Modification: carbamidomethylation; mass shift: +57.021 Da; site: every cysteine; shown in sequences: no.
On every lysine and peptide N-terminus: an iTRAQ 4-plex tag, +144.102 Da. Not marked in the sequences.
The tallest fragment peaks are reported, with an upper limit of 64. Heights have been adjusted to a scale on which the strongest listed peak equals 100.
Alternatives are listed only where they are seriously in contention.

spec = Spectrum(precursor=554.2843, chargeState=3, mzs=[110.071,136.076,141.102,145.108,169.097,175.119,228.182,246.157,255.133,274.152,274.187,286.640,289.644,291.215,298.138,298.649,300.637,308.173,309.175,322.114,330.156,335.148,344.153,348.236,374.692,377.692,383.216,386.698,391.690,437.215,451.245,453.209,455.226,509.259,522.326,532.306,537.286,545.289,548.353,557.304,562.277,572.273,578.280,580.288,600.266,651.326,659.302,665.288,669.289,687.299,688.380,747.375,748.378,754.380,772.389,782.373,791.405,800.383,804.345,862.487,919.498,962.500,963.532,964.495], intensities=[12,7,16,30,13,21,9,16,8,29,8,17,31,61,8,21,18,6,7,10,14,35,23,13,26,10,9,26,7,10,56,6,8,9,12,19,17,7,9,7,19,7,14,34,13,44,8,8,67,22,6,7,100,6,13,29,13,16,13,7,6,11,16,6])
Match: THGCSILPAECK (very high, 99%)
PTMs: only the fixed ones
Formula: C64[13C]6H117N19[15N]2O21S2
Monoisotopic mass: 1659.8316 Da
Mass error: -0.3 ppm
Matched intensity: 61%
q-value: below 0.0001
Order taken from the database: G3-C4
What each peak is:
| m/z | ion |
|---|---|
| 110.071 | immonium H |
| 141.102 | internal PA-CO |
| 145.108 | cleaved tag |
| 169.097 | internal PA |
| 246.157 | b1 |
| 274.187 | y1-NH3 |
| 291.215 | y1 |
| 298.138 | internal PAE |
| 300.637 | b4 2+ |
| 335.148 | b5-H2O 2+ |
| 344.153 | b5 2+ |
| 374.692 | y5 2+ |
| 383.216 | b2 |
| 391.690 | b6-H2O 2+ |
| 451.245 | y2 |
| 562.277 | y3-H2O |
| 572.273 | a4 |
| 580.288 | y3 |
| 600.266 | b4 |
| 651.326 | y4 |
| 659.302 | a5 |
| 669.289 | b5-H2O |
| 687.299 | b5 |
| 748.378 | y5 |
| 772.389 | a6 |
| 782.373 | b6-H2O |
| 800.383 | b6 |

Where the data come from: Organism: Mus musculus. Cleaved with trypsin. Source instrument: Q Exactive.